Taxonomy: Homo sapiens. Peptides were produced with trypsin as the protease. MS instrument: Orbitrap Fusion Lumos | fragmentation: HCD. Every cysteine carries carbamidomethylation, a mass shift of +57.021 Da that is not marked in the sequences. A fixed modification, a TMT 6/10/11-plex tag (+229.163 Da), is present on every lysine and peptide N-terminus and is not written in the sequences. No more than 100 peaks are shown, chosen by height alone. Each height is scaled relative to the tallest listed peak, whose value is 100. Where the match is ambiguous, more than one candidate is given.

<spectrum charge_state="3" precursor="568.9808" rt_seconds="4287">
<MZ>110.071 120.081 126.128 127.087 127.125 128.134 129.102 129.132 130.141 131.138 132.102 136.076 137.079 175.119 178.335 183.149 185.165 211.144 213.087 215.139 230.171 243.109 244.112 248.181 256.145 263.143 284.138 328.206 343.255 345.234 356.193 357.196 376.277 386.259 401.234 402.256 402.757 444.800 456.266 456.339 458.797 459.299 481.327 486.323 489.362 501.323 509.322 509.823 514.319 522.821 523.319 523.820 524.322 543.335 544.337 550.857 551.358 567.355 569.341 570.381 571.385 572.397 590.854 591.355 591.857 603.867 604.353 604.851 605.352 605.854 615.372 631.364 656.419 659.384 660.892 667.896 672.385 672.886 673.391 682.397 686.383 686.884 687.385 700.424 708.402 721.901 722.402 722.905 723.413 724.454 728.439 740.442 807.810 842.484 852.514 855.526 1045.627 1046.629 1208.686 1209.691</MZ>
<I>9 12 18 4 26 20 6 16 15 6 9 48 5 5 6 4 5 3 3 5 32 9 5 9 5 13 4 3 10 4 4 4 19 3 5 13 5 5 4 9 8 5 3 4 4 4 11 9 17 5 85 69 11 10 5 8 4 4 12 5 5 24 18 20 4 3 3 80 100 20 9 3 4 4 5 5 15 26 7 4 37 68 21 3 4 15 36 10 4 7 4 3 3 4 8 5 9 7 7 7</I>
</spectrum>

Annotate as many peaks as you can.
132.102 (y1 +L), 263.143 (y2 +M), 402.256 (b3++ +KSE), 458.797 (b4++ +I), 1045.627 (b5 +E), 523.319 (b5++), 1208.686 (b6 +Y), 604.851 (b6++), 686.383 (b7++ +Y), 721.901 (b8++ +A), 514.319 (b5-H2O++), 136.076 (imm Y), 230.171 (whole tag), 126.128 (reporter), 127.125 (reporter), 128.134 (reporter), 129.132 (reporter), 130.141 (reporter), 131.138 (reporter), 137.079 (imm Y iso1), 402.757 (b3++ iso1), 459.299 (b4++ iso1), 523.820 (b5++ iso1), 524.322 (b5++ iso2), 605.352 (b6++ iso1), 605.854 (b6++ iso2), 1046.629 (b5 iso1), 1209.691 (b6 iso1)

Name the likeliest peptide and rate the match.
KSEIEYYAML, probability 0.99

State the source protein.
Large ribosomal subunit protein eL30 (RPL30, P62888), residues 57 to 66.